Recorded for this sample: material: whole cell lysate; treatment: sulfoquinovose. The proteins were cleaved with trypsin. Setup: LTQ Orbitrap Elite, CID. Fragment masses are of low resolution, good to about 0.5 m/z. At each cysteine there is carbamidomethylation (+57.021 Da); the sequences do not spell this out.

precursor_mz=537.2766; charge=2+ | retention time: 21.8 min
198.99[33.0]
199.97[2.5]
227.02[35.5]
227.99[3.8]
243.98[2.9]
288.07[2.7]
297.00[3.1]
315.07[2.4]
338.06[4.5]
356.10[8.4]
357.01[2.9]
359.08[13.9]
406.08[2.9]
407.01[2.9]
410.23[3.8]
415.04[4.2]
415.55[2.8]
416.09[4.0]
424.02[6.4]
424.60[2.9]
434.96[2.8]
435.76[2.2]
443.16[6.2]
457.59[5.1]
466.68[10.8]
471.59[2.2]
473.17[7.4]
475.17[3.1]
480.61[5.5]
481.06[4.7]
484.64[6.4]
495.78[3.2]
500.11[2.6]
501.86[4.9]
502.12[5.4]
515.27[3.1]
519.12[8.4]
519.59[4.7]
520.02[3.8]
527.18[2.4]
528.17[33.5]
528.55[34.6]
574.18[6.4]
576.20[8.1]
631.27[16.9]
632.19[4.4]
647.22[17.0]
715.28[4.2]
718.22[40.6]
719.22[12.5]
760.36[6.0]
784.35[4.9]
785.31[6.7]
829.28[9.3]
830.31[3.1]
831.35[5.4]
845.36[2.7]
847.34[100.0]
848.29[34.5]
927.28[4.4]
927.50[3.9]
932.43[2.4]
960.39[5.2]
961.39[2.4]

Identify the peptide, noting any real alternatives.
LLESGTNPDK, probability 99%

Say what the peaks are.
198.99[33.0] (a2)
199.97[2.5] (?)
227.02[35.5] (b2)
227.99[3.8] (?)
243.98[2.9] (?)
288.07[2.7] (?)
297.00[3.1] (?)
315.07[2.4] (?)
338.06[4.5] (b3-18)
356.10[8.4] (b3)
357.01[2.9] (b3+i)
359.08[13.9] (y3)
406.08[2.9] (?)
407.01[2.9] (?)
410.23[3.8] (?)
415.04[4.2] (?)
415.55[2.8] (?)
416.09[4.0] (?)
424.02[6.4] (?)
424.60[2.9] (?)
434.96[2.8] (?)
435.76[2.2] (?)
443.16[6.2] (b4)
457.59[5.1] (?)
466.68[10.8] (?)
471.59[2.2] (?)
473.17[7.4] (y4)
475.17[3.1] (?)
480.61[5.5] (?)
481.06[4.7] (?)
484.64[6.4] (?)
495.78[3.2] (?)
500.11[2.6] (b5)
501.86[4.9] (?)
502.12[5.4] (?)
515.27[3.1] (?)
519.12[8.4] (?)
519.59[4.7] (?)
520.02[3.8] (?)
527.18[2.4] (?)
528.17[33.5] (?)
528.55[34.6] (parent-18^2)
574.18[6.4] (y5)
576.20[8.1] (?)
631.27[16.9] (y6)
632.19[4.4] (y6+i)
647.22[17.0] (?)
715.28[4.2] (b7)
718.22[40.6] (y7)
719.22[12.5] (y7+i)
760.36[6.0] (?)
784.35[4.9] (a8)
785.31[6.7] (?)
829.28[9.3] (y8-18)
830.31[3.1] (?)
831.35[5.4] (?)
845.36[2.7] (?)
847.34[100.0] (y8)
848.29[34.5] (y8+i)
927.28[4.4] (b9)
927.50[3.9] (?)
932.43[2.4] (?)
960.39[5.2] (y9)
961.39[2.4] (y9+i)

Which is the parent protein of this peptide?
Pyridine nucleotide-disulfide oxidoreductase (A4U53_32730, A0A179BCP0, Rhizobium leguminosarum), residues 381 to 390; number of other genes with the same peptide: 18.

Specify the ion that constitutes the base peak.
m/z 847.34 is identified as y8, representing the last 8 residues (ESGTNPDK), charge 1+.